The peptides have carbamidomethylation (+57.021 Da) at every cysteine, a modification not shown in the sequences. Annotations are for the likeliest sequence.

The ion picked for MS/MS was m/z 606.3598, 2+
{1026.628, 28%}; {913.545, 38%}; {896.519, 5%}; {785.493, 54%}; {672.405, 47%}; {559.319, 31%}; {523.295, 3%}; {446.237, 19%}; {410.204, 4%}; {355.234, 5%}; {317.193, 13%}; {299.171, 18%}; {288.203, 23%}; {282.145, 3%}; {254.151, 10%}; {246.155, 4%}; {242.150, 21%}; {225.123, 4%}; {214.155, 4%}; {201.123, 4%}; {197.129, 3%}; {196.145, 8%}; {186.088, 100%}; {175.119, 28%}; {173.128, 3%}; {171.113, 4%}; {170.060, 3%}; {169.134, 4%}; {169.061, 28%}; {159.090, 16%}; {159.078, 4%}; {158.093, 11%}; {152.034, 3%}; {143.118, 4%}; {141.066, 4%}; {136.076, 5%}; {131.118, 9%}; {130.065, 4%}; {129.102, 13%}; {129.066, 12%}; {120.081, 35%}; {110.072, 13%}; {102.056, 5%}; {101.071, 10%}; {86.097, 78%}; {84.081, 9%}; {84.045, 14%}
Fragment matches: b2 186.088 | imm(L/I) 86.097 | y7 785.493 | y6 672.405 | y8 913.545 | y5 559.319 | y1 175.119 | y9 1026.628 | b2-NH3 169.061 | int QL 242.150 | y4 446.237 | b3 299.171 | imm(E-H2O) 84.045 | y3 317.193 | a2 158.093 | imm(Q) 101.071 | int LQL 355.234 | y8-NH3 896.519 | imm(E) 102.056 | int QL-CO 214.155 | b4-NH3 410.204 | y2 246.155 | b3-NH3 282.145
Candidate: GQLQLLLEAAR (confidence 0.99)
Modified residues: none; Explained intensity: 74%; Bond coverage: 9 of 10; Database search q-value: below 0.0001; Protein match: Holliday junction branch migration DNA helicase RuvB (ruvB, A0ACD4BB51); Precursor neutral mass: 1210.705 Da

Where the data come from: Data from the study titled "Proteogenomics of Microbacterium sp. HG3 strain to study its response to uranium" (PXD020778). Sample origin: Microbacterium sp. Sample details: strain: HG3. Digested with trypsin. Note that the instrument was Q Exactive HF.